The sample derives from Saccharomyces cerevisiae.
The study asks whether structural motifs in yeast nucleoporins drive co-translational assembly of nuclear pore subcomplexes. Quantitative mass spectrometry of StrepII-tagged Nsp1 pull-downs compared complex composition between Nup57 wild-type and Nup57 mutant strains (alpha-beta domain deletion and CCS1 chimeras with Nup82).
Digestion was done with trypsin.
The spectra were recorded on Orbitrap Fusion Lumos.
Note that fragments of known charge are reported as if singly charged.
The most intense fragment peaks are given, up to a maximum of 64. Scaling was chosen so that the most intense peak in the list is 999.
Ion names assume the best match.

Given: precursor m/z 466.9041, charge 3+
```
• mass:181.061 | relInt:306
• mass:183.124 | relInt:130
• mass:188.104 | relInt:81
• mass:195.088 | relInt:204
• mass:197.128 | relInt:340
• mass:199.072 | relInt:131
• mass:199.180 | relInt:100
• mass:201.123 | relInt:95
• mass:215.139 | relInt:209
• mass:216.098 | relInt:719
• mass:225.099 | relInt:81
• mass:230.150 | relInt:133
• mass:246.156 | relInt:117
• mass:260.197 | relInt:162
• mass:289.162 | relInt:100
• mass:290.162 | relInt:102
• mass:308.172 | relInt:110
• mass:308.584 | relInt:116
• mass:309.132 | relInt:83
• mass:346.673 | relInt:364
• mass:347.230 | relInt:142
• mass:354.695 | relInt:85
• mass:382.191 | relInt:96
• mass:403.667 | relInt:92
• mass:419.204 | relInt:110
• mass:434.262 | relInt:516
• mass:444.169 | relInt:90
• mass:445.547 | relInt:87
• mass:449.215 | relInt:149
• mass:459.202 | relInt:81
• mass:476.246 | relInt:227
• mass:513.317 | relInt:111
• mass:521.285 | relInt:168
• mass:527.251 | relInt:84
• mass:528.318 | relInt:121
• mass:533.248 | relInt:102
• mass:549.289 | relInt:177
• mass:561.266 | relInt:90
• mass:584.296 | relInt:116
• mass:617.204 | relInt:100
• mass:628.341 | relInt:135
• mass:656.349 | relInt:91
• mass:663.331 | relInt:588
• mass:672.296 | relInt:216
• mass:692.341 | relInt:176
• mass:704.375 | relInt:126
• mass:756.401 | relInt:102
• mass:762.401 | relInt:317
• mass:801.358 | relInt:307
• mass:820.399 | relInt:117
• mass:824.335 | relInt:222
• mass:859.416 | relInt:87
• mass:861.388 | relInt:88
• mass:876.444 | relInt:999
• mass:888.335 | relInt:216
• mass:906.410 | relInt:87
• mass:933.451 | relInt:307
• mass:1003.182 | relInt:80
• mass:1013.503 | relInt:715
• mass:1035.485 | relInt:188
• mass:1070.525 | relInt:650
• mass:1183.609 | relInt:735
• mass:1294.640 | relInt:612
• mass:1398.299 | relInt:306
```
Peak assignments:
260.197,y(2)+ +LK
347.230,y(3)+ +S
434.262,y(4)+ +S
549.289,y(5)+ +D
663.331,y(6)+ +N
762.401,y(7)+ +V
876.444,y(8)+ +N
1013.503,y(9)+ +H
1070.525,y(10)+ +G
1183.609,y(11)+ +L
216.098,b(2)+ +SQ
859.416,y(8)-NH3+
527.251,y(10)-NH3++
1294.640,y(12)-NH3+
199.072,b(2)-NH3+
188.104,a(2)+
195.088,internal GH
201.123,internal SL
308.172,internal LGH
309.132,internal GHN
Interpretation: SQLGHNVNDSSLK
Chance of being right: 0.99
PTMs: none
Molecular formula: C57H95N19O22
Calculated monoisotopic mass: 1397.6899 Da
Precursor mass error: +0.4 ppm
Source protein: Kinetochore protein NDC80 (NDC80, P40460)
Position in protein: 477-489
Neutral mass: 1397.690 Da
Residues the ladder does not order: S1-Q2, L12-K13